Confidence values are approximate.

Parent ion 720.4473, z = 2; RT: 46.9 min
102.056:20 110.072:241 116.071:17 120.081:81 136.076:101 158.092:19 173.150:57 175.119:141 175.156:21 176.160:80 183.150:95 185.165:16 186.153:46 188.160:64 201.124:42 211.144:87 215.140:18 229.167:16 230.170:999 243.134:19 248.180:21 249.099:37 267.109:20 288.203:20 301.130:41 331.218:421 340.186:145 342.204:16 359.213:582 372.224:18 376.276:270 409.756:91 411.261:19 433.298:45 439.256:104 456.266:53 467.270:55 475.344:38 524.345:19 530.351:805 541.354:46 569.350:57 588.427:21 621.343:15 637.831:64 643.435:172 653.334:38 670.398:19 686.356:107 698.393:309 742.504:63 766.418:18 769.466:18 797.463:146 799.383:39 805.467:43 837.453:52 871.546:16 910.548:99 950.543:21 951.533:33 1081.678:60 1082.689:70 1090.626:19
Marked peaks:
376.276 y_1
433.298 y_2
530.351 y_3
643.435 y_4
742.504 y_5
871.546 y_6
1081.678 y_8
359.213 b_1
456.266 b_2
569.350 b_3
698.393 b_4
797.463 b_5
910.548 b_6
331.218 a_1
670.398 a_4
769.466 a_5
183.150 int(PL-CO)
211.144 int(PL)
215.140 int(LE-CO)
243.134 int(LE)
340.186 int(PLE)
342.204 int(LEV)
439.256 int(PLEV)
102.056 imm. E
230.170 tag ion
1082.689 y_8 13C
Match: [TMT6plex]-EPLEVLPGK[TMT6plex] 0.99
Modifications: a TMT 6/10/11-plex tag on the N-terminus and a TMT 6/10/11-plex tag on K9; Bonds covered: 8 of 8; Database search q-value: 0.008; Protein: Titin (Ttn, A2ASS6); Residues: 6788-6796; Precursor neutral mass: 1438.880 Da; Specificity: one end was not made by the enzyme; Order not shown by the fragments: none

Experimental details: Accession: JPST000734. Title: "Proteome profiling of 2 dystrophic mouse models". Sample source (organism): Mus musculus. Recorded for this sample: strain: C57BL/6 background; material: tibialis anterior muscle; health: mixed: healthy and Duchenne muscular dystrophy models; time: 80 weeks of age; multiplexed genotypes: wild type, mdx, mdx52 (3 mice each); fraction: IEF fraction 49. Digestion was done with trypsin. Recorded with HCD fragmentation (instrument: Q Exactive).